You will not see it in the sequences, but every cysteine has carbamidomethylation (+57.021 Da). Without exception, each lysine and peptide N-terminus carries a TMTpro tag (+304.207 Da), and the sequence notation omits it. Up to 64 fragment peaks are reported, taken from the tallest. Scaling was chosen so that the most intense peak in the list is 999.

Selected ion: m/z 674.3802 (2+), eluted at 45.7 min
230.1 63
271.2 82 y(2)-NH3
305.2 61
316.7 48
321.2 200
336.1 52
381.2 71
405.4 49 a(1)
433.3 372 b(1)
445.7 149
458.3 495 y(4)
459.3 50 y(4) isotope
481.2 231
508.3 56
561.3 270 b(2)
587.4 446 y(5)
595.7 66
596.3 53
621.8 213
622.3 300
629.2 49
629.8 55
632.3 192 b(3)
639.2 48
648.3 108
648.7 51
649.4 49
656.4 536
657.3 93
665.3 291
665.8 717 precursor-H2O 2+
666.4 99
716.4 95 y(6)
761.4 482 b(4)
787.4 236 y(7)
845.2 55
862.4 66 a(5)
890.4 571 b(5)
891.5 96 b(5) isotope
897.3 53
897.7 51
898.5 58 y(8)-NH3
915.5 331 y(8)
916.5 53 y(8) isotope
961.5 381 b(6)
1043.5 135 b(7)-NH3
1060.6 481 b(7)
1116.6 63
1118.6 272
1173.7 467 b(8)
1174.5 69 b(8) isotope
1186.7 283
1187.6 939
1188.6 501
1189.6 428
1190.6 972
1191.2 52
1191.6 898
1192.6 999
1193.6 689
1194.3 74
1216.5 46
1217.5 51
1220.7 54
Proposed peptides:
1) QQAEEAVIR [99%]
Mods: only the fixed ones | Error: -1.5 ppm | Bonds covered: 8 of 8

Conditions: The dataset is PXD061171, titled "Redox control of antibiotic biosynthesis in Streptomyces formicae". The sample comes from Streptomyces formicae. The sample: material: whole-cell biomass; medium: SFM agar; time: 5 days growth. The proteins had been digested by trypsin. The fragmentation method was CID, and the measurements were made on Orbitrap Eclipse. Fragment m/z values are accurate only to about 0.5.